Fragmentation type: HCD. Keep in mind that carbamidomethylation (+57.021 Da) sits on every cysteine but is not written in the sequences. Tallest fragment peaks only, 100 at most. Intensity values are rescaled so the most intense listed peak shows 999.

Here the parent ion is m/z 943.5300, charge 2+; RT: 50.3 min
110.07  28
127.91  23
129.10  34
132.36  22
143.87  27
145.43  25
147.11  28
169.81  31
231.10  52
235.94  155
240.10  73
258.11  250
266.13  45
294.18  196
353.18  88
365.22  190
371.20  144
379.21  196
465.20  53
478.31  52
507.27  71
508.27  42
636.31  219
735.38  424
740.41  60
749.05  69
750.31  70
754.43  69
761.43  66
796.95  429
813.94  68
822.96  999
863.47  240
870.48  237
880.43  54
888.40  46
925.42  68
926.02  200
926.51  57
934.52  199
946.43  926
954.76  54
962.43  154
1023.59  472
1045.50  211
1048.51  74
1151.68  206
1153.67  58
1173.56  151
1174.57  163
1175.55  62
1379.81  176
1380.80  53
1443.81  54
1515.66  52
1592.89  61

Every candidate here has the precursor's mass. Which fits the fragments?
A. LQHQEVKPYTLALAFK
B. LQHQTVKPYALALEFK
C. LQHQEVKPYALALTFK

Option A, LQHQEVKPYTLALAFK.

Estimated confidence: 0.99
Peak identities: 110.07 [immonium H] | 129.10 [y1-H2O] | 147.11 [y1] | 240.10 [QE-H2O internal] | 258.11 [QE internal] | 266.13 [QH internal] | 294.18 [y2] | 365.22 [y3] | 379.21 [b3] | 478.31 [y4] | 507.27 [b4] | 636.31 [b5] | 735.38 [b6] | 754.43 [y13(2+)] | 761.43 [b13(2+)] | 796.95 [b14(2+)] | 813.94 [y14-H2O(2+)] | 822.96 [y14(2+)] | 863.47 [b7] | 870.48 [b15(2+)] | 934.52 [prec-H2O(2+)] | 1023.59 [y9] | 1151.68 [y10] | 1379.81 [y12] | 1592.89 [b14]